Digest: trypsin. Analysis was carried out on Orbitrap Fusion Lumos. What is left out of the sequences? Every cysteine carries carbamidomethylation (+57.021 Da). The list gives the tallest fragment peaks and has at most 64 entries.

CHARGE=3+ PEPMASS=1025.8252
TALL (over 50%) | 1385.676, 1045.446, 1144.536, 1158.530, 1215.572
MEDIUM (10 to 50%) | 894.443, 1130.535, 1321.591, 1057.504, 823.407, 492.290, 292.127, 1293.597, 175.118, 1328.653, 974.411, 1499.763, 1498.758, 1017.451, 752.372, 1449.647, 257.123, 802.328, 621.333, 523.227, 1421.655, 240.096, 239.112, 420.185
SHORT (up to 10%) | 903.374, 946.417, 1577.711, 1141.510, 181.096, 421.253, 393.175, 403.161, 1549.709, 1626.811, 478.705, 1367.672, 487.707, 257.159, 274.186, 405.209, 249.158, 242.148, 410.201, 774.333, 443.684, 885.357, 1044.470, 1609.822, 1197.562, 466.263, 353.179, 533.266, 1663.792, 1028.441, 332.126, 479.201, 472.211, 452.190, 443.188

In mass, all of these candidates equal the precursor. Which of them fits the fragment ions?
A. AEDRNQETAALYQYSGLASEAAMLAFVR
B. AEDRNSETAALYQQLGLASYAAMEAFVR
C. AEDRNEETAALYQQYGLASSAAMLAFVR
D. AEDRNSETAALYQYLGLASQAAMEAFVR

B, namely AEDRNSETAALYQQLGLASYAAMEAFVR. Totals of matched b and y ions: 5 for A, 27 for B, 5 for C and 20 for D.

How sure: 99%
Peak labels: y1 = 175.118 | int QL = 242.148 | int QQ = 257.123 | y2-NH3 = 257.159 | y2 = 274.186 | int YQ = 292.127 | int AME = 332.126 | int ASYA = 393.175 | int AAME = 403.161 | int LYQ = 405.209 | int YQQ = 420.185 | y3 = 421.253 | b8-H2O++ = 443.188 | b8++ = 452.190 | b4 = 472.211 | b9-H2O++ = 478.705 | b9++ = 487.707 | y4 = 492.290 | b10++ = 523.227 | int LYQQ = 533.266 | y5 = 621.333 | y6 = 752.372 | a7 = 774.333 | b7 = 802.328 | y7 = 823.407 | b8-H2O = 885.357 | y8 = 894.443 | b8 = 903.374 | a9 = 946.417 | b9 = 974.411 | a10 = 1017.451 | b10 = 1045.446 | y9 = 1057.504 | a11 = 1130.535 | b11-NH3 = 1141.510 | y10 = 1144.536 | b11 = 1158.530 | y11-H2O = 1197.562 | y11 = 1215.572 | a12 = 1293.597 | b12 = 1321.591 | y12 = 1328.653 | y13-H2O = 1367.672 | y13 = 1385.676 | a13 = 1421.655 | b13 = 1449.647 | y14 = 1498.758 | y14 13C = 1499.763 | a14 = 1549.709 | b14 = 1577.711 | y15 = 1626.811